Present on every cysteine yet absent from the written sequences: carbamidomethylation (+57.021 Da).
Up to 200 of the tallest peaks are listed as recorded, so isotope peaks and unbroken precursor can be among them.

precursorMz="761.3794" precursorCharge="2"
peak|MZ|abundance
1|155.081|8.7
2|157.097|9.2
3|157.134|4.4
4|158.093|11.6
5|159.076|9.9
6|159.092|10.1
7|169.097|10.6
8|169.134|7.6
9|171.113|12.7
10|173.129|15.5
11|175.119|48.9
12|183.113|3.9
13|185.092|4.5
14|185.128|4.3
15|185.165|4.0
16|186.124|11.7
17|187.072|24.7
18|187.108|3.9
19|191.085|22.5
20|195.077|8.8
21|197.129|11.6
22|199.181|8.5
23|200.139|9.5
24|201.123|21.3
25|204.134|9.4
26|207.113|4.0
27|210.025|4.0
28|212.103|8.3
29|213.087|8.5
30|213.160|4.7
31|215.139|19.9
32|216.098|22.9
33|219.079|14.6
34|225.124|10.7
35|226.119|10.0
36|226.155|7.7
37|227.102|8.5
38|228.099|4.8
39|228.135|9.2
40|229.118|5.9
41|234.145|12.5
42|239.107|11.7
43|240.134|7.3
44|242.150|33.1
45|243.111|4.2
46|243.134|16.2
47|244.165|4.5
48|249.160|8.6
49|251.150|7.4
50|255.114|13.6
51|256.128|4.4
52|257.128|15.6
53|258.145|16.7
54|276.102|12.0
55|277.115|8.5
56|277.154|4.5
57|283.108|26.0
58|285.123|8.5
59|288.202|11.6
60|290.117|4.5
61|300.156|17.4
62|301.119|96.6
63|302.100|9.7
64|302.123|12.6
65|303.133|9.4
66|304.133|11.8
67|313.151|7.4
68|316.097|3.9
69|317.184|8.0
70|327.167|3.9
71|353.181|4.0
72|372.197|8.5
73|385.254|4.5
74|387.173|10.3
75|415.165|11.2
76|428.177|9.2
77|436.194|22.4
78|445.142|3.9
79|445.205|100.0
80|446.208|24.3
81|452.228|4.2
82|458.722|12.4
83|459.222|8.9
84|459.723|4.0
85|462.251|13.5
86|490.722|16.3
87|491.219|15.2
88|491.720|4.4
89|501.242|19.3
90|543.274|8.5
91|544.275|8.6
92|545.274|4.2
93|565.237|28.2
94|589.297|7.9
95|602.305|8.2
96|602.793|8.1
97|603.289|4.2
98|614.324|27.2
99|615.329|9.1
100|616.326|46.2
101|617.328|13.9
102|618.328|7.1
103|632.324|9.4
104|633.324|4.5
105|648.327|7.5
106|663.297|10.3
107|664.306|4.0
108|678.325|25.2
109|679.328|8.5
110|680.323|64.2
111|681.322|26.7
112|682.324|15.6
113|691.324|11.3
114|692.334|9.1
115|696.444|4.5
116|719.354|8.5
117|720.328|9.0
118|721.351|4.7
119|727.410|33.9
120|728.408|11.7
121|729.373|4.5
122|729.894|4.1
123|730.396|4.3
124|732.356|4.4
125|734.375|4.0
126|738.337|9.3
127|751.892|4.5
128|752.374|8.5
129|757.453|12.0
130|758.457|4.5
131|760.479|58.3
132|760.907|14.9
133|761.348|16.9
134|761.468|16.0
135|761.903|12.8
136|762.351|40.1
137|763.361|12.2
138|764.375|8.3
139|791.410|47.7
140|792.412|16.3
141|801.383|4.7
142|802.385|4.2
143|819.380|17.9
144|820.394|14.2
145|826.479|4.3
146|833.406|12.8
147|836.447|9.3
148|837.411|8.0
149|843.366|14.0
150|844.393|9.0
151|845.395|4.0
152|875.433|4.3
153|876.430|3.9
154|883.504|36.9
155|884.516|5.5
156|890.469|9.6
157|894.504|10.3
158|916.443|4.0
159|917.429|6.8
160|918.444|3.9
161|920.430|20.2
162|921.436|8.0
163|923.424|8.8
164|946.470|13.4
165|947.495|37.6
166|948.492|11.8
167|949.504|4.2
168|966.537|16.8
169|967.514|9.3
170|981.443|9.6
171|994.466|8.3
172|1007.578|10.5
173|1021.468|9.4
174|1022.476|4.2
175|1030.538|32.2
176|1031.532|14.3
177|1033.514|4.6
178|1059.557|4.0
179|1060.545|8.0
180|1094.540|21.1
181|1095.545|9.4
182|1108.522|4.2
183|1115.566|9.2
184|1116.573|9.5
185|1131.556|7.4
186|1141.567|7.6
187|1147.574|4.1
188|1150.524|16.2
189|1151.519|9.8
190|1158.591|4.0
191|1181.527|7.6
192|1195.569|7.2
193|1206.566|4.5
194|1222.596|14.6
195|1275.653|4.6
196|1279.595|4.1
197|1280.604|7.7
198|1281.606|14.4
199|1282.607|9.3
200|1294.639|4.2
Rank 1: GELQM(ox)GVLIENM(ox)R, probability 0.99
Mods: oxidation on M5 and oxidation on M12
Formula: C62H108N18O22S2
Monoisotopic mass: 1520.7327 Da
Share of listed intensity explained: 23%
Backbone bonds with an ion: 10 of 12
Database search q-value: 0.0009
Matched peaks: 158.093 y1-NH3, 159.076 a2, 175.119 y1, 187.072 b2, 300.156 b3, 372.197 y3-CH4SO, 436.194 y3, 501.242 y4-CH4SO, 565.237 y4, 602.793 y10-H2O^2, 603.289 y10-H2O^2 isotope, 614.324 y5-CH4SO, 615.329 y5-CH4SO isotope, 678.325 y5, 679.328 y5 isotope, 727.410 y6-CH4SO, 728.408 y6-CH4SO isotope, 729.373 precursor-CH4SO^2, 752.374 precursor-H2O^2, 791.410 y6, 792.412 y6 isotope, 826.479 y7-CH4SO, 883.504 y8-CH4SO, 890.469 y7, 947.495 y8, 948.492 y8 isotope, 1030.538 y9-CH4SO, 1094.540 y9, 1095.545 y9 isotope, 1158.591 y10-CH4SO, 1222.596 y10

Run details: Protease used: trypsin. Instrument of acquisition: Q Exactive.